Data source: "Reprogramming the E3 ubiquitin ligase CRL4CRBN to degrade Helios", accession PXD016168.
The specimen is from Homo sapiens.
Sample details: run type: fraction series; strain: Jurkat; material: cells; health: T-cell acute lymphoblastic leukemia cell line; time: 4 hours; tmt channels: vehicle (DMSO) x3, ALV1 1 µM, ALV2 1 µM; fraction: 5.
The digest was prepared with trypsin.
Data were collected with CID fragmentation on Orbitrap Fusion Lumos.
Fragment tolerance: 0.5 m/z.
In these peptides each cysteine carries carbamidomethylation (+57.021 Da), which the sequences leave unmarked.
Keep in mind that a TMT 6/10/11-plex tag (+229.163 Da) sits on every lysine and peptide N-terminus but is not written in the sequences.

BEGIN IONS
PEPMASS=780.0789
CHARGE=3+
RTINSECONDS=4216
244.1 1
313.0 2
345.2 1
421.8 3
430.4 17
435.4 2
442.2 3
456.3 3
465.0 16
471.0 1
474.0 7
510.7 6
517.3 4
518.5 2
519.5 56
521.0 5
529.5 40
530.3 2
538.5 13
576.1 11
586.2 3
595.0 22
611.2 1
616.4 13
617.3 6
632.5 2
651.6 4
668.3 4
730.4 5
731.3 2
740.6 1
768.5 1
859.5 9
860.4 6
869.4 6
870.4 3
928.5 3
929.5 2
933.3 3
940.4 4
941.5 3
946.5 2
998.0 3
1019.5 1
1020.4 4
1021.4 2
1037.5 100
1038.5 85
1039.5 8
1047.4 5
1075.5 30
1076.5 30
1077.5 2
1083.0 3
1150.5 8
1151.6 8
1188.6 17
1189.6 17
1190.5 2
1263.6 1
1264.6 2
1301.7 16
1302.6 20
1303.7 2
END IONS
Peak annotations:
430.4: b6++
456.3: y4-H2O
465.0: y13+++
517.3: b3
518.5: b3 isotope
519.5: y10++
538.5: b8++
576.1: y11++
595.0: b9++
611.2: y5
616.4: b4
617.3: b4 isotope
668.3: y6
730.4: b5
859.5: b6
860.4: b6 isotope
869.4: y8
870.4: y8 isotope
928.5: b7-H2O
940.4: y9
941.5: y9 isotope
946.5: b7
998.0: b17++
1020.4: y10-NH3
1021.4: y10-NH3 isotope
1037.5: y10
1075.5: b8
1150.5: y11
1188.6: b9
1263.6: y12
1301.7: b10
Sequence: SSLVNESEIIPASNGHEVAR
ID confidence: 99%
Mass error: +0.9 ppm; Explained intensity: 59%; Bond coverage: 13 of 19; From protein: Lymphoid enhancer-binding factor 1 (LEF1, Q9UJU2); Location: 55-74; Protein's organism: Homo sapiens; Observed mass: 2337.215 Da; Order taken from the database: S1-L3, S13-N14, H16-E17, V18-R20